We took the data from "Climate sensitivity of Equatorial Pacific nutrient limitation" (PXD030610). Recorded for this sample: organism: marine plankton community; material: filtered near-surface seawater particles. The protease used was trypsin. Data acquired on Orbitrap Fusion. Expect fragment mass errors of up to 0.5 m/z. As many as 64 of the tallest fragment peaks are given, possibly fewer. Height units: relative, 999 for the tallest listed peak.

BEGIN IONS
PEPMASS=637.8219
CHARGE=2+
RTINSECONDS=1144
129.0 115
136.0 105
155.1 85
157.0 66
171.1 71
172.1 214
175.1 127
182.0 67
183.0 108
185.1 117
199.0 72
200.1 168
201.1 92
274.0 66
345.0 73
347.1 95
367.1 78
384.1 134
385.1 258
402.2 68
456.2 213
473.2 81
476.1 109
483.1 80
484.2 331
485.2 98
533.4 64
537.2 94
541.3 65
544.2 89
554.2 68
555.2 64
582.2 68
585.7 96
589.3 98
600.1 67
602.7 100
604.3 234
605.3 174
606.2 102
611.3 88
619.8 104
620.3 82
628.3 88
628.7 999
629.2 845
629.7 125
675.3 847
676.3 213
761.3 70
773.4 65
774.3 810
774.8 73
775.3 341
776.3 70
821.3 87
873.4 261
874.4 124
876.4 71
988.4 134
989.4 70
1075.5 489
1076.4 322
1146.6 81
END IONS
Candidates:
- QASDVVAQEATR (99%)
Formula: C51H87N17O21 | Calculated mass: 1273.6262 Da | Precursor mass error: +2.4 ppm | Intensity explained: 61% | Bond coverage: 10 of 11 | Neutral mass: 1273.629 Da
Interpreted peaks: 175.1 y1; 347.1 y3; 476.1 y4; 604.3 y5; 675.3 y6; 774.3 y7; 873.4 y8; 988.4 y9; 1075.5 y10; 1146.6 y11; 200.1 b2; 402.2 b4; 157.0 y1-H2O; 182.0 b2-H2O; 183.0 b2-NH3; 384.1 b4-H2O; 385.1 b4-NH3; 483.1 b5-H2O; 484.2 b5-NH3; 582.2 b6-H2O; 172.1 a2; 473.2 a5; 628.7 parent-H2O++; 485.2 b5-NH3 13C; 676.3 y6 13C; 874.4 y8 13C; 989.4 y9 13C; 1076.4 y10 13C